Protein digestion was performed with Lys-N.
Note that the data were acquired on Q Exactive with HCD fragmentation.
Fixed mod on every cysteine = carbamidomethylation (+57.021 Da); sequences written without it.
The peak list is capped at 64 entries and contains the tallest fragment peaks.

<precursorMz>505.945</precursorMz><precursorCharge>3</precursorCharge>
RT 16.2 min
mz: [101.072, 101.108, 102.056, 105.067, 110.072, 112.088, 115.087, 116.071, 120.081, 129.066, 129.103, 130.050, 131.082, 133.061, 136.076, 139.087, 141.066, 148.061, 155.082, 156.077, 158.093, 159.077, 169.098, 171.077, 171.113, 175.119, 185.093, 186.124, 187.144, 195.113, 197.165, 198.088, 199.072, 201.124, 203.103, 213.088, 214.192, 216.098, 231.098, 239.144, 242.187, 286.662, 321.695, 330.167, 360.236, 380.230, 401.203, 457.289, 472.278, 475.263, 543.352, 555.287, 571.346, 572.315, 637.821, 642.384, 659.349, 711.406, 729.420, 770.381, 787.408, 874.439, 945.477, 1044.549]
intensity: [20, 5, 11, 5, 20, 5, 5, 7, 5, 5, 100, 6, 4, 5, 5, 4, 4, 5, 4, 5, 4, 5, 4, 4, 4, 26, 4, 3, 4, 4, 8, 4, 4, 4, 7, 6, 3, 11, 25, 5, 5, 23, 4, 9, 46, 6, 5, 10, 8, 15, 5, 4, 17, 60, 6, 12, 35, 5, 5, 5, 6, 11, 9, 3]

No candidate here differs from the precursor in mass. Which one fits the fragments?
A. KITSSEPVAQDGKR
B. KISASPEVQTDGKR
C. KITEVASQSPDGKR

The answer is KITEVASQSPDGKR, option C.

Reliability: secure
Peak identities: 101.07 (imm Q), 101.11 (a_1), 102.06 (imm E), 112.09 (imm R-NH3), 131.08 (AS-CO internal), 141.07 (AS-H2O internal), 158.09 (y_1-NH3), 159.08 (AS internal), 171.11 (VA internal), 175.12 (y_1), 185.09 (SP internal), 186.12 (GK internal), 198.09 (SQ-H2O internal), 203.10 (TE-CO internal), 213.09 (PD internal), 214.19 (a_2), 216.10 (SQ internal), 231.10 (TE internal), 242.19 (b_2), 286.66 (y_5++), 321.70 (b_6++), 330.17 (TEV internal), 360.24 (y_3), 401.20 (TEVA internal), 472.28 (b_4), 475.26 (y_4), 543.35 (a_5), 555.29 (y_5-NH3), 571.35 (b_5), 572.32 (y_5), 637.82 (y_12++), 642.38 (b_6), 659.35 (y_6), 711.41 (b_7-H2O), 729.42 (b_7), 770.38 (y_7-NH3), 787.41 (y_7), 874.44 (y_8), 945.48 (y_9), 1044.55 (y_10)